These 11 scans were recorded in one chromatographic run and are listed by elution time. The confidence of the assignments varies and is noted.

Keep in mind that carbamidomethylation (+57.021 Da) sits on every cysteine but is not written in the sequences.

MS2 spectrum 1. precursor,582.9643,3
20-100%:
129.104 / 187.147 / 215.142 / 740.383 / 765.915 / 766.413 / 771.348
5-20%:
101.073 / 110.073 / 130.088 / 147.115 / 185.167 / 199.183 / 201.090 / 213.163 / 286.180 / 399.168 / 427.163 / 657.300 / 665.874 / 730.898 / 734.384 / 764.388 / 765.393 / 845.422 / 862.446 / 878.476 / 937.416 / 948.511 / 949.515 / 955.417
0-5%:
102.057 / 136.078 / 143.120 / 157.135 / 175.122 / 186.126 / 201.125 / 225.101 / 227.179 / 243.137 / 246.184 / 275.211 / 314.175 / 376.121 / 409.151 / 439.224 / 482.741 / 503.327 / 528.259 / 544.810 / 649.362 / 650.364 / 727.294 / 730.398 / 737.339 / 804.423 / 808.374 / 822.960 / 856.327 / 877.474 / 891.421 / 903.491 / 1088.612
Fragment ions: y1 +K = 147.115, y2 +V = 246.184, y6 = 734.384, y7 +Q = 862.446, b5 = 528.259, b6 +E = 657.300, b7 +N = 771.348, y1-H2O = 129.104, y1-NH3 = 130.088, y7-NH3 = 845.422, immonium Q = 101.073, immonium E = 102.057
Proposed peptides:
1. ARENGENIQDEMLVK with an M+1 precursor: good

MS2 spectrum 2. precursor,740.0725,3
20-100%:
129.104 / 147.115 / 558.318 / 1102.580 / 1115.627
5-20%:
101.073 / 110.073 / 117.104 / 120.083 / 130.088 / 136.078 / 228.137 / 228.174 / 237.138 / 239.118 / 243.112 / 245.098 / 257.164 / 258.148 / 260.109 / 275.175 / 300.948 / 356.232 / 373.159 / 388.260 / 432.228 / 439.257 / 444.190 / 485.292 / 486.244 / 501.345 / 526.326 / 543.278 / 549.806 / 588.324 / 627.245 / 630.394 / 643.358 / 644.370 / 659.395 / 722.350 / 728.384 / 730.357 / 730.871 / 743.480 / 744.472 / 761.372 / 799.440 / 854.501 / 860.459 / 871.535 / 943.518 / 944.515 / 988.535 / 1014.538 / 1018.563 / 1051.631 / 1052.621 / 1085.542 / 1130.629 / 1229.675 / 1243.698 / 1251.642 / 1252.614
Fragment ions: y1 +K = 147.115, y2 +Q = 275.175, y3 +L = 388.260, y4 +L = 501.345, y5 +E = 630.394, y6 +I = 743.480, y7 +Q = 871.535, y8 +M[Oxidation] = 1018.563, y9 +P = 1115.627, y9 2+ = 558.318, y10 +N = 1229.675, b2 +VK = 228.174, b3 +Q = 356.232, b6 +FGV = 659.395, b9 +SNQ = 988.535, b10 +N = 1102.580, y1-H2O = 129.104, y1-NH3 = 130.088, y2-H2O = 257.164, y2-NH3 = 258.148, y7-NH3 = 854.501, y9-CH4SO = 1051.631, y9-NH3 2+ = 549.806, b4-H2O = 485.292, b10-NH3 = 1085.542, b10-NH3 2+ = 543.278, NQ internal = 243.112, PM[Oxidation] internal = 245.098, PM[Oxidation]Q internal = 373.159, QFGV internal = 432.228, SNQN internal = 444.190, PM[Oxidation]QI internal = 486.244, immonium Q = 101.073, immonium F = 120.083
Proposed peptides:
1. VKQFGVSNQNPM[Oxidation]QIELLQK with an M+1 precursor: firm

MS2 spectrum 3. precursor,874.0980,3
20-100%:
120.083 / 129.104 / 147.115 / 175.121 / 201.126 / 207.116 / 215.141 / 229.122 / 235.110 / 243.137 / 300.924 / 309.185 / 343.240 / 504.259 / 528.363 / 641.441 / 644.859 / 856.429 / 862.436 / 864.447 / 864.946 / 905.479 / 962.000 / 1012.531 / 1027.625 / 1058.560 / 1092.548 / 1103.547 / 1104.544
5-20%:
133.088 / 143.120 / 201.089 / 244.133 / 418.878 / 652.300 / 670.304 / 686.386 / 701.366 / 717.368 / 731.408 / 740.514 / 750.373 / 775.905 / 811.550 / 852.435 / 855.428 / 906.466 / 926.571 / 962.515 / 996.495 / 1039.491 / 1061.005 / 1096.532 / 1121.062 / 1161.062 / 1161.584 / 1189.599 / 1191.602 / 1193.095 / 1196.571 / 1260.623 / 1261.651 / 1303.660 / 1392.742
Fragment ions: y1 +K = 147.115, y3 +PV = 343.240, y5 +GK = 528.363, y6 +I = 641.441, y7 +V = 740.514, y8 +A = 811.550, y9 +D = 926.571, y10 +T = 1027.625, y13 +SMM[Oxidation] = 1392.742, y15 2+ +SA = 775.905, y18 2+ +STA = 905.479, y19 2+ +I = 962.000, y20 2+ +T = 1012.531, y21 2+ +C = 1092.548, y22 2+ +G = 1121.062, y24 2+ +GS = 1193.095, b2 +FS = 235.110, y1-H2O = 129.104, a2 = 207.116, precursor-CH4SO 3+ = 852.435, immonium F = 120.083
Proposed peptides:
1. FSGSGCTISTASASMM[Oxidation]TDAVIGKPVK with an M+1 precursor: tentative
2. FSGSGCTISTASASM[Oxidation]MTDAVIGKPVK with an M+1 precursor: tentative
Localization is not certain.

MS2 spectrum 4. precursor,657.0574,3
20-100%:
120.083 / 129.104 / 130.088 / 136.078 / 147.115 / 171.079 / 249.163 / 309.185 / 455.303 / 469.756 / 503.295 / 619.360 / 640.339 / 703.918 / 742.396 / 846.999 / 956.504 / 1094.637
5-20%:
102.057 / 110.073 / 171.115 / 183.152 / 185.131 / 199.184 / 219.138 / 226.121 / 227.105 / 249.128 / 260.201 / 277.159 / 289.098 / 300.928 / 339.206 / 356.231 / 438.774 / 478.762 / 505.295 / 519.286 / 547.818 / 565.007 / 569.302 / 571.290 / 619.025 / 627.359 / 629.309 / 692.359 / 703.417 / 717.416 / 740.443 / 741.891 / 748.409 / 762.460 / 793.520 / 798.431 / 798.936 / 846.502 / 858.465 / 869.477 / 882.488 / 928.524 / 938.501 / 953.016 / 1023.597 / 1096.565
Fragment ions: y1 +K = 147.115, y2 +L = 260.201, y13 2+ = 703.417, y16 2+ +GTK = 846.502, y17 3+ +Y = 619.025, b2 +LY = 277.159, b11 2+ = 571.290, b13 2+ +LE = 692.359, b14 2+ +V = 741.891, b15 2+ +L = 798.431, y1-H2O = 129.104, y1-NH3 = 130.088, a2 = 249.163, immonium E = 102.057, immonium H = 110.073, immonium Y = 136.078, y17 3+ M+1 = 619.360, y13 2+ M+1 = 703.918, b14 2+ M+1 = 742.396, b15 2+ M+1 = 798.936, y16 2+ M+1 = 846.999
Proposed peptides:
1. LYGTKPETGGHLEVLLLK with an M+1 precursor: good

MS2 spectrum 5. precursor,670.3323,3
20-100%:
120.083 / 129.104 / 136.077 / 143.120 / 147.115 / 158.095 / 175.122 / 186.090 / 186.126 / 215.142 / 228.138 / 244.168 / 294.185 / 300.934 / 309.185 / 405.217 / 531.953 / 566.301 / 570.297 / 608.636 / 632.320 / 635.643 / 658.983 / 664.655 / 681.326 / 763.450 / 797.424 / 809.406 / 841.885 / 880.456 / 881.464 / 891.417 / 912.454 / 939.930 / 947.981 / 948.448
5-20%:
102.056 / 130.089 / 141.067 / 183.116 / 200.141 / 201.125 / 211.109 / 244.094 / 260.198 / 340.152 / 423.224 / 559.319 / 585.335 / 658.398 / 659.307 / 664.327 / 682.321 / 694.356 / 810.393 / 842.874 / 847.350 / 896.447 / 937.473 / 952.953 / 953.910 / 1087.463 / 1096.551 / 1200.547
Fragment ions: y1 +R = 175.122, y4 +VYE = 566.301, y5 +D = 681.326, y6 2+ +K = 405.217, y13 2+ = 797.424, y14 3+ +D = 570.297, y15 2+ +N[Deamidated] = 912.454, y15 3+ = 608.636, y16 2+ +A = 947.981, y16 3+ = 632.320, b2 +NA = 186.090, b10 = 1087.463, b11 +L = 1200.547, a2 = 158.095, precursor-H2O 3+ = 664.327, precursor-NH3 3+ = 664.655, immonium E = 102.056, immonium Y = 136.077
Proposed peptides:
1. NAN[Deamidated]DSRVEEALKDVYER: good

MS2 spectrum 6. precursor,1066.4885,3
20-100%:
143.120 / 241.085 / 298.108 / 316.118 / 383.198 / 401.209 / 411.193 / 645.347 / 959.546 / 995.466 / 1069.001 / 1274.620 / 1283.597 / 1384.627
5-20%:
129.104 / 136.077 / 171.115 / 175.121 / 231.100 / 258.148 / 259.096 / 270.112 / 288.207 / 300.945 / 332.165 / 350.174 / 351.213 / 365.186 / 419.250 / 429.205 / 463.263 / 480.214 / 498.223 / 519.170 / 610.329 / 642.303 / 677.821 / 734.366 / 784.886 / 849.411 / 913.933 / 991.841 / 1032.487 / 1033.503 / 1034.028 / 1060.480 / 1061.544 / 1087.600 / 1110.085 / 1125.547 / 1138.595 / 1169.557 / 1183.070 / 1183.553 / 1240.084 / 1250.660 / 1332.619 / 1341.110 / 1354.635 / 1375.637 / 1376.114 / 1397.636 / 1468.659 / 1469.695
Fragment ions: y1 +R = 175.121, y2 +L = 288.207, y3 +M = 419.250, y5 +PE = 645.347, y9 = 1032.487, y10 +H = 1169.557, y12 +GG = 1283.597, y12 2+ = 642.303, y13 +A = 1354.635, y13 2+ = 677.821, y14 2+ +L = 734.366, y15 2+ +T = 784.886, y16 2+ +E = 849.411, y17 2+ +E = 913.933, y18 2+ +Y = 995.466, y19 2+ +F = 1069.001, y20 2+ +L = 1125.547, y22 2+ +ND = 1240.084, y24 2+ +DS = 1341.110, y25 2+ +S = 1384.627, y27 2+ +GI = 1469.695, b2 +EE = 259.096, b3 +G = 316.118, b4 +I = 429.205, y25-NH3 2+ = 1376.114, b2-H2O = 241.085, b3-H2O = 298.108, b4-H2O = 411.193, b5-H2O = 498.223, a2 = 231.100, a4 = 401.209, precursor-NH3 3+ = 1060.480, GI-CO internal = 143.120, GI internal = 171.115, GIS internal = 258.148, immonium Y = 136.077
Proposed peptides:
1. EEGISDSNDLFYEETLAGGHGTNDPEMLR with an M+1 precursor: firm

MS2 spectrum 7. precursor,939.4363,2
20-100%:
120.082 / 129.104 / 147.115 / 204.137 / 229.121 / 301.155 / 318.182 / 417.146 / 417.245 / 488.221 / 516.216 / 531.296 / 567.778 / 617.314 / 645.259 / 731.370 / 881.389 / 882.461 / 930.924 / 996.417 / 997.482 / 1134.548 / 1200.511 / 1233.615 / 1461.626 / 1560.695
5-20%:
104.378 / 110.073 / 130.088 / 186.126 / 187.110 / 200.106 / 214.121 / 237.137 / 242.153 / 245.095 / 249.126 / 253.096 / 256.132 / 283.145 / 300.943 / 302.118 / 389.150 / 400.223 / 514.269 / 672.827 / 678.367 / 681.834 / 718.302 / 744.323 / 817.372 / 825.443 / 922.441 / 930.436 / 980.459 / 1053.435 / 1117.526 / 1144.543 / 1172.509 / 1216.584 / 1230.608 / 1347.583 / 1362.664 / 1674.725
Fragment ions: y1 +K = 147.115, y2 +G = 204.137, y3 +N = 318.182, y5 +NV = 531.296, y6 +F = 678.367, y7 +F = 825.443, y8 +G = 882.461, y9 +D = 997.482, y10 +H = 1134.548, y10 2+ = 567.778, y11 +V = 1233.615, y11 2+ = 617.314, y12 +E = 1362.664, y12 2+ = 681.834, y13 2+ +V = 731.370, b2 +FN[Ammonia-loss] = 245.095, b3 +G = 302.118, b4 +D = 417.146, b5 +V = 516.216, b6 +E = 645.259, b7 +V = 744.323, b8 +H = 881.389, b9 +D = 996.417, b10 +G = 1053.435, b11 +F = 1200.511, b12 +F = 1347.583, b13 +N = 1461.626, b14 +V = 1560.695, y1-H2O = 129.104, y1-NH3 = 130.088, y2-H2O = 186.126, y2-NH3 = 187.110, y3-NH3 = 301.155, y4-NH3 = 400.223, y5-NH3 = 514.269, y9-NH3 = 980.459, y10-NH3 = 1117.526, y11-NH3 = 1216.584, y12-H2O 2+ = 672.827, a4 = 389.150, a5 = 488.221, a11 = 1172.509, precursor-H2O 2+ = 930.436, precursor-NH3 2+ = 930.924, NV internal = 214.121, VE internal = 229.121, VH internal = 237.137, HD internal = 253.096, immonium H = 110.073, immonium F = 120.082
Proposed peptides:
1. FN[Ammonia-loss]GDVEVHDGFFNVNGK: fair

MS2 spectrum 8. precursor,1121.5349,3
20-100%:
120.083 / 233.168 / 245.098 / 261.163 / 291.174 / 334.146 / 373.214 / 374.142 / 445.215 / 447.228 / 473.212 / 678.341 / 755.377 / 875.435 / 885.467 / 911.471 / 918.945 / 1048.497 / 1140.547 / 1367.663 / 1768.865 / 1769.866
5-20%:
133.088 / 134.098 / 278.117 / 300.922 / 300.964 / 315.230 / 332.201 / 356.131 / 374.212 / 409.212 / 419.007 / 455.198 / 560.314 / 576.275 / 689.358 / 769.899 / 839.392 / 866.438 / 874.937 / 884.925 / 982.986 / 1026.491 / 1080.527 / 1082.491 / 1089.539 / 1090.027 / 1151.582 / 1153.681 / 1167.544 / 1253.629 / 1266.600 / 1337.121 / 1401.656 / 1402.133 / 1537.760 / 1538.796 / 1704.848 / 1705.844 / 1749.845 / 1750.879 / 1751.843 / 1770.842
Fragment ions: y3 +PEK = 373.214, y7 = 755.377, y9 +GV = 911.471, y10 +D = 1026.491, y11 +N = 1140.547, y12 +I = 1253.629, y13 +N = 1367.663, y15 +GI = 1537.760, y17 +PN[Deamidated] = 1749.845, y17 2+ = 875.435, y18 2+ +S = 918.945, y20 2+ +GA = 982.986, y21 2+ +M = 1048.497, y26 2+ = 1337.121, y27 2+ +E = 1401.656, b2 +LF = 261.163, b3 +A = 332.201, b4 +D = 447.228, b5 +L = 560.314, b6 +E = 689.358, b10 = 1167.544, b11 +V = 1266.600, y17-H2O 2+ = 866.438, y22-NH3 2+ = 1089.539, a2 = 233.168, FAD internal = 334.146, immonium F = 120.083
Proposed peptides:
1. LFADLETDFDVMGASPN[Deamidated]GININDGVGSTHPEK with an M+1 precursor: good

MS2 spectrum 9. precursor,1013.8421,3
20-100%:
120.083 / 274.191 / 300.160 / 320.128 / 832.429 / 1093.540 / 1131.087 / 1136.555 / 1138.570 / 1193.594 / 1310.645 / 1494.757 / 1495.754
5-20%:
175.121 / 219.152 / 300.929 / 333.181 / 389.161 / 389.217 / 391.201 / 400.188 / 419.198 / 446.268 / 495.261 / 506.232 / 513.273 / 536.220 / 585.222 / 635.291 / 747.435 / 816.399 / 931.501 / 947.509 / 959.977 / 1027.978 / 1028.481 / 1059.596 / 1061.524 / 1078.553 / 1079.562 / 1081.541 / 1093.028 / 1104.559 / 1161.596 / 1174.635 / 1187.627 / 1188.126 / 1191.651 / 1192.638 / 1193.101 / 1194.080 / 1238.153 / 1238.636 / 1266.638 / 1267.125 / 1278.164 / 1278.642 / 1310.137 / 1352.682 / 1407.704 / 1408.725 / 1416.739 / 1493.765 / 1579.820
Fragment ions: y1 +R = 175.121, y2 +V = 274.191, y3 +D = 389.217, y7 = 832.429, y8 +V = 931.501, y9 +K = 1059.596, y10 +D = 1174.635, y12 +LE = 1416.739, y13 +Y = 1579.820, y18 2+ = 1093.028, y19 2+ +S = 1136.555, y20 2+ +L = 1193.101, y21 2+ +F = 1266.638, y22 2+ +S = 1310.137, b3 +GDF = 320.128, b4 +V = 419.198, b5 +S = 506.232, b6-H2O = 635.291, a4 = 391.201, immonium F = 120.083, y20 2+ M+1 = 1193.594, y22 2+ M+1 = 1310.645
Proposed peptides:
1. GDFVSFLSCGM[Oxidation]QLYLEDKVTQVDDVR with an M+2 precursor: good

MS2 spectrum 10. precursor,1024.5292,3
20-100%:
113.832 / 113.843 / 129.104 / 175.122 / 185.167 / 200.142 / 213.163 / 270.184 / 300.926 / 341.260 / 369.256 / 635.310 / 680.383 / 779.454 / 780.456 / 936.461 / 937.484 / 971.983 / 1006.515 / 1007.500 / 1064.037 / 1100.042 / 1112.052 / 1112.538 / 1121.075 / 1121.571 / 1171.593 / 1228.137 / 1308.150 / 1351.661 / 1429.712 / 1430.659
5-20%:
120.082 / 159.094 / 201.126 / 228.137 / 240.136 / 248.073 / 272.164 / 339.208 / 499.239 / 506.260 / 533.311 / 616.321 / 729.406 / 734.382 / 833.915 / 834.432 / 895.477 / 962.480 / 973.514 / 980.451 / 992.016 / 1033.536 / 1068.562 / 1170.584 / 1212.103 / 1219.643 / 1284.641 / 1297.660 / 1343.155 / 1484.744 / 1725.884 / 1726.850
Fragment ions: y1 +R = 175.122, y4 +TTE = 506.260, y5 +E = 635.310, y6 +V = 734.382, y8 +EV = 962.480, y9 +A = 1033.536, y10 +H = 1170.584, y11 +N = 1284.641, y13 +SL = 1484.744, y17 2+ = 936.461, y18 2+ +A = 971.983, y19 2+ +A = 1007.500, y20 2+ +L = 1064.037, y21 2+ +N = 1121.075, y22 2+ +T = 1171.593, y23 2+ +I = 1228.137, y24 2+ +C = 1308.150, y25 2+ +S = 1351.661, y27 2+ +GV = 1429.712, b2 +VI = 213.163, b3 +G = 270.184, b4 +V = 369.256, b6 +SC = 616.321, b7 +I = 729.406, y15-NH3 2+ = 833.915, y21-H2O 2+ = 1112.052, y21-NH3 2+ = 1112.538, y25-NH3 2+ = 1343.155, a2 = 185.167, a4 = 341.260, NL-CO internal = 200.142, SL internal = 201.126, NL internal = 228.137, SC internal = 248.073, ASL internal = 272.164, y21 2+ M+1 = 1121.571
Proposed peptides:
1. VIGVSCITNLAAGMQASLNHAEVVETTER with an M+1 precursor: firm

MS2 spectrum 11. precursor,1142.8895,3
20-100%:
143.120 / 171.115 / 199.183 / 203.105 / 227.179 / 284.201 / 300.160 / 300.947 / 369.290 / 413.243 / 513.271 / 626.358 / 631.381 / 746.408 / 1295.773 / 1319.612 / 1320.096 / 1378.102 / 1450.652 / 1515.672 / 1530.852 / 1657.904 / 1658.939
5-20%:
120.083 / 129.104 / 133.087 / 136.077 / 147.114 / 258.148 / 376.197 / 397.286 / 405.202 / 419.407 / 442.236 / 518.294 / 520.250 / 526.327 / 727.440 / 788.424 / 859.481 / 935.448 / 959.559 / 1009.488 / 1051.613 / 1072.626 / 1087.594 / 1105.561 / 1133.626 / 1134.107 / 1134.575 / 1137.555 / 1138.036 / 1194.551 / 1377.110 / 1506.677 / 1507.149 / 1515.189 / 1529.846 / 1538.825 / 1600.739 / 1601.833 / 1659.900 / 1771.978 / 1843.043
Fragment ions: y1 +K = 147.114, y3 +EE = 405.202, y3 2+ = 203.105, y4 +L = 518.294, y5 +L = 631.381, y6 +D = 746.408, y7 +L = 859.481, y9 +EV = 1087.594, y15 2+ = 935.448, y19 2+ = 1137.555, y20 2+ +N = 1194.551, y22 2+ +SY = 1319.612, y23 2+ +D = 1377.110, y24 2+ +F = 1450.652, y25 2+ +E = 1515.189, b2 +LL = 227.179, b3 +G = 284.201, b4 +I = 397.286, b5 +E = 526.327, b7 +FD = 788.424, y1-H2O = 129.104, y2-H2O = 258.148, y25-NH3 2+ = 1506.677, b10-H2O = 1134.575, a2 = 199.183, a4 = 369.290, GIE internal = 300.160, LGIE internal = 413.243, immonium F = 120.083, immonium Y = 136.077
Proposed peptides:
1. LLGIEFDSYNGEAFYNDKM[Oxidation]DEVLDLLEEK with an M+1 precursor: good

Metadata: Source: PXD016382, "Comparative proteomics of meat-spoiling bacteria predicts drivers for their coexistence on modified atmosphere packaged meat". Conditions of this sample: material: bacterial cells; medium: meat simulation medium; time: exponential growth phase. The digest was prepared with trypsin. Fragmentation was carried out by HCD, with Q Exactive HF-X as the instrument.